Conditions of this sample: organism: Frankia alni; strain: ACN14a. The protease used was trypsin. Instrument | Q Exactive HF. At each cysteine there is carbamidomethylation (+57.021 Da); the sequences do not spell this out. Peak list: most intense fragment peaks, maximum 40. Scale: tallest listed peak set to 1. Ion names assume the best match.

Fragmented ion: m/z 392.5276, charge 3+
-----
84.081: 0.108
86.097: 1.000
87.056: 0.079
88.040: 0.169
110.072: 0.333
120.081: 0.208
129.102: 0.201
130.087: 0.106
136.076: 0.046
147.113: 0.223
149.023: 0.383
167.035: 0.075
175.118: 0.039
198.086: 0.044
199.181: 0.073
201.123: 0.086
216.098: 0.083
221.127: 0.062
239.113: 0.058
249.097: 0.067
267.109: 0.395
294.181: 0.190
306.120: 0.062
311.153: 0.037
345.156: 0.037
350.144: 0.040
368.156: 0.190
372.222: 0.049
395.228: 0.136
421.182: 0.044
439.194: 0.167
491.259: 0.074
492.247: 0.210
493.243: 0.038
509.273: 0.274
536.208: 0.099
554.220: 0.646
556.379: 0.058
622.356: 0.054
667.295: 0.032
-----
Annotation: 86.10 [imm(L/I)], 554.22 [b5], 267.11 [b2], 110.07 [imm(H)], 509.27 [y4], 147.11 [y1], 492.25 [y4-NH3], 120.08 [imm(F)], 129.10 [y1-H2O], 294.18 [y2], 368.16 [b3], 88.04 [imm(D)], 439.19 [b4], 395.23 [y3], 84.08 [imm(K-NH3)], 130.09 [y1-NH3], 536.21 [b5-H2O], 216.10 [int. NT], 87.06 [imm(N)], 491.26 [y4-H2O], 249.10 [b2-H2O], 239.11 [a2], 622.36 [y5], 198.09 [int. NT-H2O], 421.18 [b4-H2O], 350.14 [b3-H2O]
Top hit: HETADINTFK
Conf.: firm, 99%
Lower-ranked matches: -
Monoisotopic mass: 1174.5619 Da; Precursor error: -0.7 ppm; Explained intensity: 83%; Cleavages seen: 8 of 9; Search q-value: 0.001